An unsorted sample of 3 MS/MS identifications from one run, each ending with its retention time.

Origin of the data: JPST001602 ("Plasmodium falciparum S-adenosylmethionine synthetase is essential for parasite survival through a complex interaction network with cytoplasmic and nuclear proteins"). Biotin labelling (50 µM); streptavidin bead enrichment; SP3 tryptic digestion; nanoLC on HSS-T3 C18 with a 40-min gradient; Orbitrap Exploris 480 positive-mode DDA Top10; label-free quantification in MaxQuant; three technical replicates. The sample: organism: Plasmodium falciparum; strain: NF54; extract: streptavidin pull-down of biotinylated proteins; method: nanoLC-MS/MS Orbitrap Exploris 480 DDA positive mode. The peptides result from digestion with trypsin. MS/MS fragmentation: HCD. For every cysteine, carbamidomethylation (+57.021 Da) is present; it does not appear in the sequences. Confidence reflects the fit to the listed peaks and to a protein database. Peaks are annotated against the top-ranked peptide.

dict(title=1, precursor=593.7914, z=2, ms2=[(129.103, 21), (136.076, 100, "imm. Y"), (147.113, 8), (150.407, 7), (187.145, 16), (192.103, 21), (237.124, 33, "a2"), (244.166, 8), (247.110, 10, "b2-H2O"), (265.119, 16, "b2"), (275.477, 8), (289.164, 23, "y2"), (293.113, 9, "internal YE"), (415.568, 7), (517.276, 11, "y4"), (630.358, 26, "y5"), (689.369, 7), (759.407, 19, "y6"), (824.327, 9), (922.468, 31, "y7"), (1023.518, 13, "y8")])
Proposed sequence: YTYELIDNR
ID confidence: firm
Retention time: 25.4 min

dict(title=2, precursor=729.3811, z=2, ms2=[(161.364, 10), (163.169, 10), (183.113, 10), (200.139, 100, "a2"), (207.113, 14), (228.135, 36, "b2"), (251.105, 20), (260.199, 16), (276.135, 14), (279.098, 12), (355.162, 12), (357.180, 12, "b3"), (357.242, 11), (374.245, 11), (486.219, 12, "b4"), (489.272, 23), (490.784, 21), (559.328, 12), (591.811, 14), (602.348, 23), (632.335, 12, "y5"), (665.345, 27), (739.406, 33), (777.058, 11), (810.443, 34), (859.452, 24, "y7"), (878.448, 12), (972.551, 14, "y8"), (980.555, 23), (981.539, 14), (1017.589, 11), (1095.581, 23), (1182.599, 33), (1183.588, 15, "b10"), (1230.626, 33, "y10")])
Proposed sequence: NIEELNLDEIQK
ID confidence: firm
Retention time: 30.1 min

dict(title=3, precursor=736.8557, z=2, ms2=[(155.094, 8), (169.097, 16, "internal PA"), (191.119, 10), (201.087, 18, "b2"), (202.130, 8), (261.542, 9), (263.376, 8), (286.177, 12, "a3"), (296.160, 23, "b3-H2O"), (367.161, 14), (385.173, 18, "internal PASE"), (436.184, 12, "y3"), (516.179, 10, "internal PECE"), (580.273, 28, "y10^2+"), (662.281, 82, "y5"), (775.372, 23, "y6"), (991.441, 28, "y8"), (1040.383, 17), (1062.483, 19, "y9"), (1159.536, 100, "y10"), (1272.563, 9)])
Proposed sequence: [Acetyl]-ASIPASELPECEK
ID confidence: firm
Retention time: 27.5 min